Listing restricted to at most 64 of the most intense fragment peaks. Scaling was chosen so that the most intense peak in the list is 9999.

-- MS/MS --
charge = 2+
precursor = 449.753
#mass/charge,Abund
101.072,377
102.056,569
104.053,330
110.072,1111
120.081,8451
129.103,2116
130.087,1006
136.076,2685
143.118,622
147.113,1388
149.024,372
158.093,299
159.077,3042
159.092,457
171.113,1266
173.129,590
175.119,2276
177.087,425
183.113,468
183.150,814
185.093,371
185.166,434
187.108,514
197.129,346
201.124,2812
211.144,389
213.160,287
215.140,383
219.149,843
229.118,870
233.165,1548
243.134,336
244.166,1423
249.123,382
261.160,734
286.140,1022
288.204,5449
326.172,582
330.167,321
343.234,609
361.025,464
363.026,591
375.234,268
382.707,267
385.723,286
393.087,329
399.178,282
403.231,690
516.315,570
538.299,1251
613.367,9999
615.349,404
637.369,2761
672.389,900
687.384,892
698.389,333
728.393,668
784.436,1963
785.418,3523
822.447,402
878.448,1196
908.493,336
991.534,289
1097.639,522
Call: IGDPLDIR
Reliability: 0.99
Other contenders: none
Modified residues: none | Formula: C39H67N11O13 | Explained intensity: 35% | From protein: Uncharacterized protein (Tb10.61.1480, Q388A5) | Residues: 75-82 | Protein's organism: Trypanosoma brucei | Neutral mass: 897.491 Da
Marked peaks: a2 at 143.118 | y1-NH3 at 158.093 | b2 at 171.113 | y1 at 175.119 | b3 at 286.140 | y2 at 288.204 | int DPL at 326.172 | y3 at 403.231 | y4 at 516.315 | y5 at 613.367 | y6 at 728.393 | y7 at 785.418

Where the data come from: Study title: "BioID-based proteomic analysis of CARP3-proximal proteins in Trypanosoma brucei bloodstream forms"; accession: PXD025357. Sample organism: Trypanosoma brucei. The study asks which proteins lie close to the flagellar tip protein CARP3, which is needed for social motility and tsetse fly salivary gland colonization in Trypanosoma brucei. The sample: material: cells; time: bloodstream form. Proteins were proteolysed with trypsin. Run on Q Exactive. Fragments with a clear isotope pattern were recalculated as singly charged ions.